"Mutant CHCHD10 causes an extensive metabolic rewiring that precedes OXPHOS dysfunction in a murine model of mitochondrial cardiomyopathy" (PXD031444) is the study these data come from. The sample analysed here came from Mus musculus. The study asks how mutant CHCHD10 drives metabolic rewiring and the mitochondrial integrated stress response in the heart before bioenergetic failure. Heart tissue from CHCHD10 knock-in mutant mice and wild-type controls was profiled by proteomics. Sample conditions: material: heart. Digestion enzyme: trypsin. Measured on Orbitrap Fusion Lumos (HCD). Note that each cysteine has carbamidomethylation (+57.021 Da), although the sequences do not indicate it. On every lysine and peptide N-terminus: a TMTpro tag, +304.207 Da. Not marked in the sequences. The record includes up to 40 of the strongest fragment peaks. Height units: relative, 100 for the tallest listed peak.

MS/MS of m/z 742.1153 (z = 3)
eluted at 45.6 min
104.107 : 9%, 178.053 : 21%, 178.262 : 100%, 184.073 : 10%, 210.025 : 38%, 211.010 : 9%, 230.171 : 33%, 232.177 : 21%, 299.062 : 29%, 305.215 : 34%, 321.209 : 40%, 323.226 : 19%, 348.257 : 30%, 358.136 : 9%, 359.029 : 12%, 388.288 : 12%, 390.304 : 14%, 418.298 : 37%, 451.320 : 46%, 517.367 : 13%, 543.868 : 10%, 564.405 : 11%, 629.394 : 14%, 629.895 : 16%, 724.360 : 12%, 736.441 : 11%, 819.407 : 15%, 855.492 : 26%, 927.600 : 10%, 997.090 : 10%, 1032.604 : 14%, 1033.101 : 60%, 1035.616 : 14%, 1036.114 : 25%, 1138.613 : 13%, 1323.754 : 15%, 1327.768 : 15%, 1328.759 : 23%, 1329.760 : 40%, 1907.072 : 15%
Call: IVHKGDECILK
Confidence in the match: 0.99
Theoretical neutral mass: 2223.3231 Da
Error: +0.4 ppm
Share of listed intensity explained: 23%
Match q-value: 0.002
Protein match: Desmoplakin (Dsp, E9Q557)
Position in protein: 487-497
Assigned peaks:
| m/z | ion |
|---|---|
| 451.32 | y1 +K |
| 564.41 | y2 +L |
| 1138.61 | y7 |
| 418.30 | b1 +I |
| 517.37 | b2 +V |
| 543.87 | b4²⁺ +HK |
| 629.90 | b6²⁺ +GD |
| 390.30 | a1 |
| 736.44 | precursor-NH3³⁺ |
| 305.22 | whole tag |